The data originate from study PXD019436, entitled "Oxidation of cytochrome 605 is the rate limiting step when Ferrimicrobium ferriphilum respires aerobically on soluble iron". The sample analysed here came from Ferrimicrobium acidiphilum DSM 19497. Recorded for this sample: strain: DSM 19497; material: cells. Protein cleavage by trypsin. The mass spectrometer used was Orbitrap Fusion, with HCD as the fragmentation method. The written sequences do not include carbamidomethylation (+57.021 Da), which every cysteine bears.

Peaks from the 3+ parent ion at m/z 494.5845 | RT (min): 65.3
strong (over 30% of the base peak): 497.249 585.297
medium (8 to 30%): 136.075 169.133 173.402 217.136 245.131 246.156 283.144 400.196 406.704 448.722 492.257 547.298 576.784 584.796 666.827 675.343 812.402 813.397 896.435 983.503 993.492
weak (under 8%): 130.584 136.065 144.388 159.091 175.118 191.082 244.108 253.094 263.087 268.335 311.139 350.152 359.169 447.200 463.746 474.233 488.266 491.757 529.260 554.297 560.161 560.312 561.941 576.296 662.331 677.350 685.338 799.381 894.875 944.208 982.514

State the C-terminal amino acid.
That is arginine (R).

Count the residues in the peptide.
Residues: 12.

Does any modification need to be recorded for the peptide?
No modification to report.

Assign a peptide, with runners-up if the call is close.
LMMLPPHDPQFR (0.99)

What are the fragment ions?
175.118 -> y1 | 217.136 -> a2 | 245.131 -> b2 | 400.196 -> y6++ | 447.200 -> PPHD internal | 448.722 -> y7++ | 497.249 -> y8++ | 547.298 -> y4 | 662.331 -> y5 | 799.381 -> y6 | 896.435 -> y7 | 993.492 -> y8

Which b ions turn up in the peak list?
b2.

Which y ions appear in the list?
y1, y4, y5, y6, y7 and y8.

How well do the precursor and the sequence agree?
We calculate m/z 494.5846, so the error is -0.2 ppm.